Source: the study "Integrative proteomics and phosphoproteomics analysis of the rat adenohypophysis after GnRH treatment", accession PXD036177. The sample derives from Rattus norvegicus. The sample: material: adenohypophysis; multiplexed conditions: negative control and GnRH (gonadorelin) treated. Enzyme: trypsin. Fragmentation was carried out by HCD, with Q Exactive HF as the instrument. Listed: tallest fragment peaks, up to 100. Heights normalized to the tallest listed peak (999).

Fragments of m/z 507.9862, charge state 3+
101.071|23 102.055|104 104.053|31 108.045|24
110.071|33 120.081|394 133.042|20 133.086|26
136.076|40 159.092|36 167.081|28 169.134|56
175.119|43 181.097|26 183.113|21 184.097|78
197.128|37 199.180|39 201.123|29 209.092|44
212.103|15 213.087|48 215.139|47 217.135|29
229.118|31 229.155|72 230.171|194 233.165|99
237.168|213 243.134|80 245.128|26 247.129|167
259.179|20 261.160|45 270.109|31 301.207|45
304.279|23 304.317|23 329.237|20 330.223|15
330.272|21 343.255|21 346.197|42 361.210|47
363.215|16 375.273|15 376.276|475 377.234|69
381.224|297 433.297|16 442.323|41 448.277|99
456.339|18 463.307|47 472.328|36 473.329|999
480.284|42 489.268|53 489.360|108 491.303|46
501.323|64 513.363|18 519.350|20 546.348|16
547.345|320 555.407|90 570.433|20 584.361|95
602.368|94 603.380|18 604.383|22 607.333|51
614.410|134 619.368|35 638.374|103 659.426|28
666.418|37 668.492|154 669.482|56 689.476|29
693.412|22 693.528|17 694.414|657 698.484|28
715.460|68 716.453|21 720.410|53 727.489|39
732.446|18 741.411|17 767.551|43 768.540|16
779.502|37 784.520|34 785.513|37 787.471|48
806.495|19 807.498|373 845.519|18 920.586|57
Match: (tmt)-AFVFILEPK(tmt)
ID confidence: 99%
PTMs: a TMT 6/10/11-plex tag on the N-terminus and a TMT 6/10/11-plex tag on K9 | Matched intensity: 58% | Bond coverage: 8 of 8 | Source protein: 1-phosphatidylinositol 4,5-bisphosphate phosphodiesterase gamma-2 (Plcg2, P24135) | Position in protein: 871-879 | Species: Rattus norvegicus | Observed mass: 1520.937 Da | Order not shown by the fragments: none
Peak annotations:
- y2, 473.329
- b4, 694.414
- y1, 376.276
- immonium F, 120.081
- b5, 807.498
- b3, 547.345
- y2++, 237.168
- whole tag, 230.171
- immonium E, 102.055
- internal FI-CO, 233.165
- b2, 448.277
- y3-H2O, 584.361
- y3, 602.368
- internal LE, 243.134
- y4, 715.460
- b6, 920.586
- internal LE-CO, 215.139
- b1, 301.207
- internal FI, 261.160
- a4, 666.418
- a5, 779.502
- a3, 519.350